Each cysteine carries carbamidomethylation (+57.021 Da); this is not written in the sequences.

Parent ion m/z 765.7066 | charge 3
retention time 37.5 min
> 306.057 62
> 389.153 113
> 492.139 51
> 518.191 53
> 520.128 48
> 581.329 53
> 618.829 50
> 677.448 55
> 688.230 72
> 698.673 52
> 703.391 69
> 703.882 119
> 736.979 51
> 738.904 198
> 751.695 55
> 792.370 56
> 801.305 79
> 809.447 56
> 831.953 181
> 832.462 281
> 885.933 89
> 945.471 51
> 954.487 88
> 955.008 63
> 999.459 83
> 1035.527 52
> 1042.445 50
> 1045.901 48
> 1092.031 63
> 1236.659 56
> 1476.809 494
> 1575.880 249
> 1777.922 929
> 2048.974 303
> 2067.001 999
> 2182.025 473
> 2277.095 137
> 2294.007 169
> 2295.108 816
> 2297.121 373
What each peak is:
- b3, 389.153
- int(CEDS), 492.139
- b4, 518.191
- y12^2+, 703.391
- y13^2+, 738.904
- b7-H2O, 801.305
- y15^2+, 831.953
- y15^2+ isotope, 832.462
- y17-NH3^2+, 945.471
- b10-H2O, 1042.445
- y13, 1476.809
- y14, 1575.880
- y16, 1777.922
- y18-H2O, 2048.974
- y18, 2067.001
- y19, 2182.025
- prec, 2295.108
Best candidate: LDCEDSVAAVDAEDKILLYR
Reliability: fairly high, 90%
Modifications: only the fixed ones
Chemical formula: C98H159N25O36S
Precursor error: -5.2 ppm
Intensity explained: 73%
Backbone bonds with an ion: 8 of 19
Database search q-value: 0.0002
Source protein: Malate synthase G (glcB, P37330)
Position in protein: 269-288
Protein's organism: Escherichia coli
Observed mass: 2294.098 Da
Order not shown by the fragments: A9-R20

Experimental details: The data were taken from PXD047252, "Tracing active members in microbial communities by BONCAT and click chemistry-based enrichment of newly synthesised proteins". Species in the dataset: Saccharomyces cerevisiae and Escherichia coli str. K-12 substr. W3110. The sample: extract: newly synthesised protein eluate (amino acid-blocked streptavidin beads). Protein digestion was performed with trypsin. Data were collected on Bruker Daltonics timsTOF series.